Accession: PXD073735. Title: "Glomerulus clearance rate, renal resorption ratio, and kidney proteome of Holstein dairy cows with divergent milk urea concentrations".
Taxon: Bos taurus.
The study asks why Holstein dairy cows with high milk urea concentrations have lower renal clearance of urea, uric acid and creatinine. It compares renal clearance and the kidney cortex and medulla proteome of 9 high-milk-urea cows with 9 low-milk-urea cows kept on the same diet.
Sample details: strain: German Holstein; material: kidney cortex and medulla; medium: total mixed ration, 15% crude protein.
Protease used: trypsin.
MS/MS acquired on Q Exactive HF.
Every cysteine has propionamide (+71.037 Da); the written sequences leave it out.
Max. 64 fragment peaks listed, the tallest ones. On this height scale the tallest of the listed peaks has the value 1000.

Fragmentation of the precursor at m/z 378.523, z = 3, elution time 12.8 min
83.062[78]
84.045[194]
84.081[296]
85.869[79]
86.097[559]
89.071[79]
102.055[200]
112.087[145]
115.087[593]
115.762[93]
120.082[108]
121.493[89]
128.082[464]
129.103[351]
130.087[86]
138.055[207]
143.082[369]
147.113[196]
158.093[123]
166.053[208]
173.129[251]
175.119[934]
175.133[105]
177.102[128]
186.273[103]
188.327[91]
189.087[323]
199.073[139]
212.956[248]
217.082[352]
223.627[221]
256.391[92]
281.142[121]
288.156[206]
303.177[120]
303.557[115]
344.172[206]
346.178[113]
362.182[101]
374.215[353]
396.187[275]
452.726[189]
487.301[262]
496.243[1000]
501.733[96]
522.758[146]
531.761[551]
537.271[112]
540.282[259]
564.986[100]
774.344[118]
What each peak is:
175.119 → y1
223.627 → y3^2+
281.142 → y4^2+
396.187 → y6^2+
452.726 → y7^2+
496.243 → y8^2+
531.761 → y9^2+
143.082 → b2
158.093 → y1-NH3
774.344 → y6-NH3
522.758 → y9-H2O^2+
115.087 → a2
84.045 → imm E-H2O
86.097 → imm L/I
102.055 → imm E
112.087 → imm R-NH3
Proposed sequence: AASLTEDRDR
Est. probability: 0.99
Intensity explained: 48% | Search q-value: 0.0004 | From protein: Eukaryotic translation initiation factor 4 gamma 1 (EIF4G1, F1MX04) | Neutral mass: 1132.547 Da